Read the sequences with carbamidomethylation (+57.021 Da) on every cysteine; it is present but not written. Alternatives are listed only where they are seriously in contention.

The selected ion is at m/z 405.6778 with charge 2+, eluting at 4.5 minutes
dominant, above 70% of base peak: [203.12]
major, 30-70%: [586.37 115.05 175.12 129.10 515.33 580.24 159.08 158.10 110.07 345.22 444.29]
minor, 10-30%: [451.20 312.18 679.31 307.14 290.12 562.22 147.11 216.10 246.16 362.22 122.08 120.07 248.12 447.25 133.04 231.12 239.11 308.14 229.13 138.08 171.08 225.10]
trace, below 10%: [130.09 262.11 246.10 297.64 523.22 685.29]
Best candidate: MVEGSCK
ID confidence: almost certain, 99%
Competing matches: none found
Formula: C31H55N9O12S2
Theoretical neutral mass: 809.3412 Da
Bonds covered: 5 of 6
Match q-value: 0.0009
Neutral mass: 809.341 Da
Stretches of unproven order: G4-S5
Matched peaks:
  203.12 a2
  129.10 y1-H2O
  580.24 y5
  451.20 y4
  679.31 y6
  307.14 y2
  562.22 y5-H2O
  147.11 y1
  133.04 imm C(cam)
  231.12 b2
  130.09 y1-NH3

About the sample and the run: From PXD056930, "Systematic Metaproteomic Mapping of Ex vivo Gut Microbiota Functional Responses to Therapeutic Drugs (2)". The sample: organism: human gut metagenome; material: feces (ex vivo cultured gut microbiota). Protease: trypsin. Instrument: Orbitrap Exploris 480, HCD.